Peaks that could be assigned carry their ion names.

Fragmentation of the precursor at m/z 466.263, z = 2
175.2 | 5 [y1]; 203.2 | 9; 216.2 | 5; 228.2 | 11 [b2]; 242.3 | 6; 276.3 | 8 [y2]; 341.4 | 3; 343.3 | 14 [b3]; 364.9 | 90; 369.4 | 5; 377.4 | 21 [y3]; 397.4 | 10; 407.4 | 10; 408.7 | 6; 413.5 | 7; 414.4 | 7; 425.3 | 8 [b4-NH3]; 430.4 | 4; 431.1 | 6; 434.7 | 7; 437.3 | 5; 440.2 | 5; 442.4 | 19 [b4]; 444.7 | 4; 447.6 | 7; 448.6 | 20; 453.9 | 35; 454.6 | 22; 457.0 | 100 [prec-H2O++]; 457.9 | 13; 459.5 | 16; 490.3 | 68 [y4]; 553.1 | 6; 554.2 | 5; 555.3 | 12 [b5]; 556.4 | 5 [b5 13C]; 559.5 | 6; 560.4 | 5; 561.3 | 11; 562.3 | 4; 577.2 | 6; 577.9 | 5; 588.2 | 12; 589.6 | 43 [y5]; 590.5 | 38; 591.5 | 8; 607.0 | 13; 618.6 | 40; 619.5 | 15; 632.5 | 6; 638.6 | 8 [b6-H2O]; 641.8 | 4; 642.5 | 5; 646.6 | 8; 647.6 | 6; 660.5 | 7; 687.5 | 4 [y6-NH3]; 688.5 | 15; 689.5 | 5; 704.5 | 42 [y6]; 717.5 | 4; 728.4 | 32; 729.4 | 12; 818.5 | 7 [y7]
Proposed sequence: LNDVLTTR (99%)
Formula: C39H70N12O14
Theoretical neutral mass: 930.5134 Da
Backbone bonds with an ion: 7 of 7
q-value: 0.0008
Measured neutral mass: 930.511 Da
Order taken from the database: none

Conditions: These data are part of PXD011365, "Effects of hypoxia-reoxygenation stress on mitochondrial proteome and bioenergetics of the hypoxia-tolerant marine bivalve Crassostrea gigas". The biological source of the sample is Magallana gigas. Recorded for this sample: material: gill mitochondria; extract: phosphoprotein-enriched mitochondrial proteins. Proteins were digested with trypsin. MS2 resolution: low (0.5 m/z tolerance).